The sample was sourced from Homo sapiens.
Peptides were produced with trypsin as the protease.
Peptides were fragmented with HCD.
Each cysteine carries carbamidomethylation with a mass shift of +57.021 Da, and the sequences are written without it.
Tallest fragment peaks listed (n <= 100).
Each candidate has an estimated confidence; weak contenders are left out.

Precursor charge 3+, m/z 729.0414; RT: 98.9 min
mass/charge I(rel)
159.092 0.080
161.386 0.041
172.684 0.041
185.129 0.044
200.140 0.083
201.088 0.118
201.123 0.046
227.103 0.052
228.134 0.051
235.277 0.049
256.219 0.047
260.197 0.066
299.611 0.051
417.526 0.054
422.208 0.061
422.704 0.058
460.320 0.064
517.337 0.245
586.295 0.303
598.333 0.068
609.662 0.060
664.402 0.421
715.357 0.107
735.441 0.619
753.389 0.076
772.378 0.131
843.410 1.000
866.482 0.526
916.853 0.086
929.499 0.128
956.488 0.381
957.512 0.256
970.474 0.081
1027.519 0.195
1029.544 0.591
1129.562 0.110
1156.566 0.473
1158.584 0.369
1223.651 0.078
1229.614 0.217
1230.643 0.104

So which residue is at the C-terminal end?
K = lysine.

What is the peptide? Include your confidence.
NRTVDWALAEYMAFGSLLK [near certain, 99%]

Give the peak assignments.
b7 at 843.410, y7 at 735.441, y9 at 1029.544, y8 at 866.482, b10 at 1156.566, y6 at 664.402, b8 at 956.488, y10 at 1158.584, b5 at 586.295, y5 at 517.337, y11 at 1229.614, b9 at 1027.519, b6 at 772.378, int. AE at 201.088, Imm-W at 159.092, y2 at 260.197, y4 at 460.320, b7(2+) at 422.208, int. TV at 201.123, int. AL at 185.129

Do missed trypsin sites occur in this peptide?
The enzyme failed to cut after R2, giving a count of 1.

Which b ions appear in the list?
b5, b6, b7, b8, b9 and b10.

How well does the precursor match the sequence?
Calc. m/z 729.0419, error -0.6 ppm.

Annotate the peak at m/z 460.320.
The signal at m/z 460.320 is annotated y4: the last 4 residues (SLLK), charge 1+.